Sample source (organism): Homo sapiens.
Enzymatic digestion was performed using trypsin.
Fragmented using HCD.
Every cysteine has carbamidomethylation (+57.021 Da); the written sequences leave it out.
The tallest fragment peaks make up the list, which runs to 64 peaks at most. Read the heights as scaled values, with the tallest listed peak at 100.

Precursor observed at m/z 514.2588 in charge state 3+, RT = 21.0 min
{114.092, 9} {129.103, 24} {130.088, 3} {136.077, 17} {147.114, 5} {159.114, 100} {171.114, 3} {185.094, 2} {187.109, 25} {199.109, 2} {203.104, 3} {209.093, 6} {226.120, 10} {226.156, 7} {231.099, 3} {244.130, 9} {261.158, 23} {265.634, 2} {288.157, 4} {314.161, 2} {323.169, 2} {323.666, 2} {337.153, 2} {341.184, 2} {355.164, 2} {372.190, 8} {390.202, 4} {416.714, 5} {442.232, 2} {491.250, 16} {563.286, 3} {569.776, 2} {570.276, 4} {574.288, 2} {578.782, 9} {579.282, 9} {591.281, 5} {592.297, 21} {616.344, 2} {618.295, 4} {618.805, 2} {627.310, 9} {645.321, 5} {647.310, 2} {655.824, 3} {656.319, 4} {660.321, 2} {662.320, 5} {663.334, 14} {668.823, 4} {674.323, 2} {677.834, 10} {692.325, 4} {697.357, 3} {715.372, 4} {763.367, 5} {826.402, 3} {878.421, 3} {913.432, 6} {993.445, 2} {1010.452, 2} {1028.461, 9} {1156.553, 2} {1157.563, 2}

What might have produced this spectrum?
{"SVTPKN(deam)SYATTENK": "very strong, 99%"}

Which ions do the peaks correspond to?
* 159.11 = a2
* 187.11 = b2
* 129.10 = y1-H2O
* 261.16 = y2
* 592.30 = y5
* 136.08 = imm. Y
* 491.25 = y4
* 663.33 = y6
* 677.83 = y12++
* 244.13 = y2-NH3
* 579.28 = y10++ M+1
* 1028.46 = y9
* 578.78 = y10++
* 627.31 = y11++
* 372.19 = y3-H2O
* 226.16 = int(PK)
* 913.43 = y8
* 645.32 = y6-H2O
* 591.28 = int(PKN(deam)SY)
* 662.32 = int(PKN(deam)SYA)
* 147.11 = y1
* 668.82 = y12-H2O++
* 390.20 = y3
* 715.37 = b7
* 288.16 = b3
* 130.09 = y1-NH3
* 171.11 = int(TP-CO)
* 203.10 = int(TT)
* 231.10 = int(TE)
* 697.36 = b7-H2O
* 826.40 = y7
* 341.18 = int(PKN(deam))
* 569.78 = y10-H2O++
* 199.11 = int(TP)
* 323.17 = y6-H2O++
* 185.09 = int(TT-H2O)
* 574.29 = y5-H2O
* 442.23 = int(TPKN(deam))
* 1157.56 = y10 M+1
* 1156.55 = y10
* 1010.45 = y9-H2O